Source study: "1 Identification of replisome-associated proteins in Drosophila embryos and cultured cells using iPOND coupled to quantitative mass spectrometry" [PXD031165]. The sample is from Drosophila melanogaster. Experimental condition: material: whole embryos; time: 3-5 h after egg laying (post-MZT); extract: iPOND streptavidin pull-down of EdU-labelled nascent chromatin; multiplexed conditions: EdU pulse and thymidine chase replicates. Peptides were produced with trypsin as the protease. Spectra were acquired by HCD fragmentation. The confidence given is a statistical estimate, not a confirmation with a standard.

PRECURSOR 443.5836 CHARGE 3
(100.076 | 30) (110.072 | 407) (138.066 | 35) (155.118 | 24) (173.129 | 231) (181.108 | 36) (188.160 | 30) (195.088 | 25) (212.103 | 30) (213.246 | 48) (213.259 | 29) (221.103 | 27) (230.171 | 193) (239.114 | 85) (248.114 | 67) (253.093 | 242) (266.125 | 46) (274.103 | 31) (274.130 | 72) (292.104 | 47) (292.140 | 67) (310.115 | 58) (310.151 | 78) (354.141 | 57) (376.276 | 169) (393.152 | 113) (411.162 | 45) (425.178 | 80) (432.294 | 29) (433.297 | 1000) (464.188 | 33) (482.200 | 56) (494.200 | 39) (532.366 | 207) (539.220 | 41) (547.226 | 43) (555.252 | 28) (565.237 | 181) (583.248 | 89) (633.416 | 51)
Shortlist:
1. ATHDGTITVGK(+229.16): 99%
Molecular formula: C54[13C]4H98N15[15N]O19
Matched intensity: 76%
Bond coverage: 8 of 10
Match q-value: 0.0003
Precursor neutral mass: 1327.729 Da
Peak annotations: 433.297: y2, 110.072: imm H, 253.093: int(HD), 532.366: y3, 230.171: intact tag, 565.237: b6-18, 376.276: y1, 583.248: b6, 239.114: int(TH), 425.178: b4, 310.151: b3, 292.140: b3-18, 310.115: int(HDG), 354.141: int(THD), 482.200: b5, 633.416: y4, 411.162: int(THDG), 464.188: b5-18, 274.103: int(DGT), 555.252: a6, 221.103: int(TH-18)